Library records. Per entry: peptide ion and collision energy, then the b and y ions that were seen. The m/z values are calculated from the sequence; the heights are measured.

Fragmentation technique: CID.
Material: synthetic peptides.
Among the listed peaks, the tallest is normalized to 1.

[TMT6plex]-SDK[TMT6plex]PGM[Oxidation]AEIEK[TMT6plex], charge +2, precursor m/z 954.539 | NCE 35
376.276=0.13 y1
432.229=0.28 b2
505.318=0.07 y2
618.402=0.17 y3
645.842=0.02 b8^2+
702.384=0.02 b9^2+
738.928=1.00 y9^2+
747.445=0.03 y4
766.905=0.07 b10^2+
789.487=0.29 b3
796.442=0.04 y10^2+
818.482=0.06 y5
886.540=0.03 b4
943.561=0.02 b5
1022.539=0.05 y7
1090.597=0.03 b6
1119.592=0.21 y8
1161.634=0.03 b7
1290.676=0.11 b8
1403.760=0.04 b9
1476.850=0.19 y9
1532.803=0.14 b10

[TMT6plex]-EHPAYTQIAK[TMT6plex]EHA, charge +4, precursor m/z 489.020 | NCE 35
227.114=0.06 y2
248.639=0.07 b2^2+
297.166=0.06 b3^2+
332.684=0.17 b4^2+
356.156=0.02 y3
357.211=0.03 y4^2+
359.213=0.16 b1
376.219=0.01 y8^3+
392.729=0.04 y5^2+
414.216=0.05 b5^2+
449.271=0.07 y6^2+
454.252=0.03 y10^3+
464.740=0.03 b6^2+
496.272=0.51 b2
513.301=0.04 y7^2+
528.769=0.08 b7^2+
532.289=0.03 y12^3+
533.308=0.15 b10^3+
563.825=0.25 y8^2+
576.322=0.16 b11^3+
585.311=0.08 b8^2+
593.324=0.01 b3
620.830=0.03 b9^2+
622.009=0.02 b12^3+
645.356=1.00 y9^2+
664.362=0.03 b4
680.875=0.29 y10^2+
713.414=0.04 y4
729.401=0.09 y11^2+
784.451=0.04 y5
897.536=0.01 y6

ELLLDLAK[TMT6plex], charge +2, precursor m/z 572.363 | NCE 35
243.134=0.09 b2
338.216=0.10 y4^2+
356.218=0.11 b3
376.276=1.00 y1
447.313=0.74 y2
451.300=0.19 y6^2+
469.302=0.18 b4
507.842=0.04 y7^2+
560.397=0.17 y3
584.329=0.08 b5
675.424=0.39 y4
697.413=0.41 b6
768.450=0.47 b7
788.508=0.17 y5
901.592=0.06 y6
1014.676=0.04 y7

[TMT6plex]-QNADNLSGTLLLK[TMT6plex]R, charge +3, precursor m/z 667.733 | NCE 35
323.234=0.03 y3^2+
358.229=0.24 b1
379.776=0.06 y4^2+
436.318=0.12 y5^2+
472.272=0.27 b2
486.842=0.21 y6^2+
515.353=0.36 y7^2+
532.377=0.09 y2
543.309=0.24 b3
558.869=0.12 y8^2+
615.411=0.12 y9^2+
645.461=0.21 y3
658.336=0.91 b4
672.432=1.00 y10^2+
729.946=0.21 y11^2+
758.545=0.21 y4
765.464=0.15 y12^2+
772.379=0.42 b5
822.486=0.45 y13^2+
871.629=0.09 y5
885.463=0.27 b6
914.041=0.70 b13^2+
972.495=0.15 b7
1029.698=0.24 y7
1116.730=0.18 y8
1130.564=0.09 b9
1243.648=0.06 b10
1343.857=0.03 y10
1469.816=0.03 b12

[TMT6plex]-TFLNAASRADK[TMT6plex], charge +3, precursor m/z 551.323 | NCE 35
331.218=0.08 b1
359.724=0.04 y4^2+
376.276=0.69 y1
403.240=0.02 y5^2+
438.759=0.03 y6^2+
474.277=0.05 y7^2+
478.286=0.12 b2
491.303=0.20 y2
531.299=0.25 y8^2+
562.340=0.26 y3
581.333=0.05 b9^2+
587.841=0.12 y9^2+
591.370=0.14 b3
638.846=1.00 b10^2+
661.375=0.37 y10^2+
705.413=0.22 b4
718.441=0.02 y4
776.450=0.17 b5
847.488=0.11 b6
876.510=0.02 y6
934.520=0.04 b7
947.547=0.02 y7

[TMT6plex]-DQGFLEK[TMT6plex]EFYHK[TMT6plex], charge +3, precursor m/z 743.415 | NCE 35
345.197=0.32 b1
376.276=0.73 y1
473.256=0.14 b2
476.758=0.05 y5^2+
513.335=0.55 y2
530.277=0.14 b3
638.869=0.23 b7^2+
655.387=1.00 y6^2+
676.398=0.45 y3
677.346=0.27 b4
703.390=0.82 b8^2+
719.908=0.23 y7^2+
776.924=0.59 b9^2+
790.430=0.18 b5
823.466=0.41 y4
849.985=0.14 y9^2+
858.456=0.86 b10^2+
878.495=0.18 y10^2+
919.472=0.45 b6
926.985=0.45 b11^2+
942.525=0.45 y11^2+
952.509=0.14 y5
1309.767=0.05 y6
1715.905=0.05 b10

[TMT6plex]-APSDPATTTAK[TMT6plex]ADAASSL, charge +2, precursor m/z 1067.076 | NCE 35
301.207=0.03 b1
485.292=0.03 b3
582.327=0.02 y10^2+
600.319=1.00 b4
750.427=0.10 b11^2+
767.420=0.02 y14^2+
768.409=0.03 b6
785.946=0.07 b12^2+
843.459=0.72 b13^2+
869.457=0.02 b7
878.978=0.17 b14^2+
914.496=0.20 b15^2+
916.976=0.12 y17^2+
958.012=0.13 b16^2+
970.504=0.02 b8
991.562=0.07 y8
1001.528=0.08 b17^2+
1142.589=0.02 b10
1163.647=0.05 y10
1264.695=0.06 y11
1365.742=0.04 y12
1436.779=0.01 y13
1499.847=0.01 b11
1533.832=0.86 y14
1648.859=0.01 y15
1832.944=0.11 y17

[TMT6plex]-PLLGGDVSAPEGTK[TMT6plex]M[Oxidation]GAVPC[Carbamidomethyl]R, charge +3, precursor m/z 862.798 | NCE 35
432.202=0.40 y3
440.307=0.40 b2
553.391=0.40 b3
774.397=0.40 y12^2+
782.461=1.00 b6
891.014=0.20 b14^2+
902.966=0.40 y15^2+
1017.501=0.60 y18^2+
1028.561=0.20 b17^2+
1039.599=0.20 b9
1074.043=0.20 y19^2+
1078.095=0.80 b18^2+
1206.637=0.20 b20^2+
1265.694=0.20 b11